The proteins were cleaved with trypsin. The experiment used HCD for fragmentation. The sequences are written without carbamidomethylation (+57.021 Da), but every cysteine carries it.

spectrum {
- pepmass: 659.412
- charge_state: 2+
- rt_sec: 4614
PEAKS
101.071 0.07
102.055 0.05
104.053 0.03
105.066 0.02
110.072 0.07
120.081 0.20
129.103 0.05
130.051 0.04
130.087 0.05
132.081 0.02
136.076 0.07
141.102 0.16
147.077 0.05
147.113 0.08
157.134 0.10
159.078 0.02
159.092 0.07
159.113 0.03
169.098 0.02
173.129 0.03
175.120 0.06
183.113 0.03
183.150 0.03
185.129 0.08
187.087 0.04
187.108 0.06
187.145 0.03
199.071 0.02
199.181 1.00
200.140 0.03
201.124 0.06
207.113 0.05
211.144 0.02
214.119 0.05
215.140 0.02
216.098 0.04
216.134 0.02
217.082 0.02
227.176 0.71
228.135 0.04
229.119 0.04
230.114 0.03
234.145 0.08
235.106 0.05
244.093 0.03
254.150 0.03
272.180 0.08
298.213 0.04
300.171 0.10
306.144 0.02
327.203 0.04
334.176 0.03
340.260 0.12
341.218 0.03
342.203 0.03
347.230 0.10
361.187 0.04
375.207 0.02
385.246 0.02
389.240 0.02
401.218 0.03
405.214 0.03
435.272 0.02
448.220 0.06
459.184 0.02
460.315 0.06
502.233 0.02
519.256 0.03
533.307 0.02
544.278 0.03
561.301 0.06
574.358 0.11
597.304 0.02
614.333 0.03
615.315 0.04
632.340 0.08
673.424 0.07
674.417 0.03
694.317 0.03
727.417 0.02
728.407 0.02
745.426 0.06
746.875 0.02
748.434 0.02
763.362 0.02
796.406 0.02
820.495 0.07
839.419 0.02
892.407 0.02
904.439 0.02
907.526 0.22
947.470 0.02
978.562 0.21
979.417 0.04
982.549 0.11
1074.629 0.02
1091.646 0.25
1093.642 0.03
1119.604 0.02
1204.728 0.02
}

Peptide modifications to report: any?
None.

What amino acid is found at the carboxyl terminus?
Lysine (K)

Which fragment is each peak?
147.113 y1 +K; 234.145 y2 +S; 347.230 y3 +L; 460.315 y4 +I; 574.358 y5 +N; 673.424 y6 +V; 820.495 y7 +F; 907.526 y8 +S; 978.562 y9 +A; 1091.646 y10 +L; 1204.728 y11 +I; 227.176 b2 +II; 340.260 b3 +L; 129.103 y1-18; 130.087 y1-17; 216.134 y2-18; 1074.629 y10-17; 199.181 a2; 157.134 int(LA-28); 159.078 int(AS); 173.129 int(LS-28); 183.113 int(LS-18); 185.129 int(LA); 200.140 int(NI-28); 201.124 int(LS); 207.113 int(SF-28); 214.119 int(VN); 228.135 int(NI); 235.106 int(SF); 298.213 int(ILA); 306.144 int(ASF); 327.203 int(VNI); 334.176 int(SFV); 341.218 int(NIL); 361.187 int(FVN); 385.246 int(ILAS); 405.214 int(ASFV); 448.220 int(SFVN); 120.081 imm F

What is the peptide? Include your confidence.
1) IILASFVNILSK: 0.99
Probable second peptide in the scan: TQNDLESVISEMDQLEK [z=3] - 230.114 b2; 389.240 y3; 459.184 b4; 763.362 y6; 892.407 y7